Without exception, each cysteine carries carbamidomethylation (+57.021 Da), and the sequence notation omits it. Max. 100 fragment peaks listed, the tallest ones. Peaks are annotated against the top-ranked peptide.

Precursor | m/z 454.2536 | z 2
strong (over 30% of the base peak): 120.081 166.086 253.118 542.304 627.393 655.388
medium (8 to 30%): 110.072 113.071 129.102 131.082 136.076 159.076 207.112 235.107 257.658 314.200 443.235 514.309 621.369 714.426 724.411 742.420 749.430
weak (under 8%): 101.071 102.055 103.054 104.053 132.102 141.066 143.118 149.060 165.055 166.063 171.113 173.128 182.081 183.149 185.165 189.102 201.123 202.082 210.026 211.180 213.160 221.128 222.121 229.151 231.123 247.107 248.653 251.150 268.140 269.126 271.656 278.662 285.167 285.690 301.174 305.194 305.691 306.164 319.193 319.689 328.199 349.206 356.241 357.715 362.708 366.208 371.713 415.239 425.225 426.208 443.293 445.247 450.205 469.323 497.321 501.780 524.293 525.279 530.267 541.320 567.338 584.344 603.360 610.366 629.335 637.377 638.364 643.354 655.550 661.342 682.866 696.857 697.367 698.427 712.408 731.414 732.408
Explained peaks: 101.071 (immonium Q) | 120.081 (immonium F) | 131.082 (a2) | 141.066 (b2-H2O) | 159.076 (b2) | 166.086 (y1) | 173.128 (internal IS-CO) | 185.165 (internal VI-CO) | 201.123 (internal IS) | 213.160 (internal VI) | 222.121 (b4²⁺) | 235.107 (y2-H2O) | 253.118 (y2) | 269.126 (b3-H2O) | 271.656 (b5²⁺) | 285.167 (internal QR) | 319.193 (b6-H2O²⁺) | 328.199 (b6²⁺) | 362.708 (b7-H2O²⁺) | 371.713 (b7²⁺) | 415.239 (a4) | 425.225 (b4-H2O) | 426.208 (b4-NH3) | 443.235 (b4) | 445.247 (prec-H2O²⁺) | 497.321 (internal QRVI) | 514.309 (a5) | 524.293 (b5-H2O) | 525.279 (b5-NH3) | 542.304 (b5) | 603.360 (y5-H2O) | 621.369 (y5) | 627.393 (a6) | 637.377 (b6-H2O) | 638.364 (b6-NH3) | 655.388 (b6) | 714.426 (a7) | 724.411 (b7-H2O) | 731.414 (y6-H2O) | 732.408 (y6-NH3) | 742.420 (b7) | 749.430 (y6)
Candidate: GTQRVISF [99%]
Calculated monoisotopic mass: 906.4923 Da
Error: +0.4 ppm
Protein match: Cytoplasmic dynein 1 heavy chain 1 (DYNC1H1, Q14204)
Position in protein: 2675-2682
Observed mass: 906.493 Da
Order not shown by the fragments: G1-T2

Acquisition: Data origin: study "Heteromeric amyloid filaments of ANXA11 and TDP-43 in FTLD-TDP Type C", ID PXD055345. The specimen is from Homo sapiens. Sample conditions: material: prefrontal cortex, sarkosyl-insoluble filament extract; clinical group: FTLD-TDP type C; extract: sarkosyl-insoluble, chymotrypsin digest; fraction: 3. Digest: chymotrypsin. The spectra come from Q Exactive Plus, and fragmentation was by HCD.